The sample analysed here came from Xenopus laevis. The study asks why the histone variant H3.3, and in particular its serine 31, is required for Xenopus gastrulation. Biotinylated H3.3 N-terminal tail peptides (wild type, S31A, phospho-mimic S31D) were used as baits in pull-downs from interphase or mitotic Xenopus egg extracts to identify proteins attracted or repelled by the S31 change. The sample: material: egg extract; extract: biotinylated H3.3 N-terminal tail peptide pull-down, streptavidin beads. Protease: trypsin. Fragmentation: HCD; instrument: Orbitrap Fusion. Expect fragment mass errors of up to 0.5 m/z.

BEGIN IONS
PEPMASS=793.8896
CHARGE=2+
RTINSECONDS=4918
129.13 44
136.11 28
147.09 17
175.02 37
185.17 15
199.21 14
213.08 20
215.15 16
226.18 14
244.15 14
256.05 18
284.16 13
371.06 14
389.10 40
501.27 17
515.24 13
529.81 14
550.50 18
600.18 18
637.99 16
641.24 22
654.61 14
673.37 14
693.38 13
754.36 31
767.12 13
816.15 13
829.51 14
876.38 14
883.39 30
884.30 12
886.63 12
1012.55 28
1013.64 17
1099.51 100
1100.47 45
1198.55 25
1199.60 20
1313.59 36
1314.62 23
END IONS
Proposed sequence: SSVDVSEELGYVFR
Match confidence: 99%
Formula: C70H107N17O25
Calculated mass: 1585.7624 Da
Cleavages seen: 7 of 13
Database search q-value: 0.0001
Order not fixed by the main ion series: S1-V3, G10-R14
Fragment assignments:
| m/z | ion |
|---|---|
| 136.11 | Imm-Y |
| 147.09 | a2 |
| 175.02 | y1 or b2 |
| 256.05 | b3-H2O |
| 371.06 | b4-H2O |
| 389.10 | b4 |
| 550.50 | y9^2 |
| 641.24 | y5 |
| 754.36 | y6 |
| 883.39 | y7 |
| 884.30 | y7+i |
| 1012.55 | y8 |
| 1013.64 | y8+i |
| 1099.51 | y9 |
| 1100.47 | y9+i |
| 1198.55 | y10 |
| 1199.60 | y10+i |
| 1313.59 | y11 |
| 1314.62 | y11+i |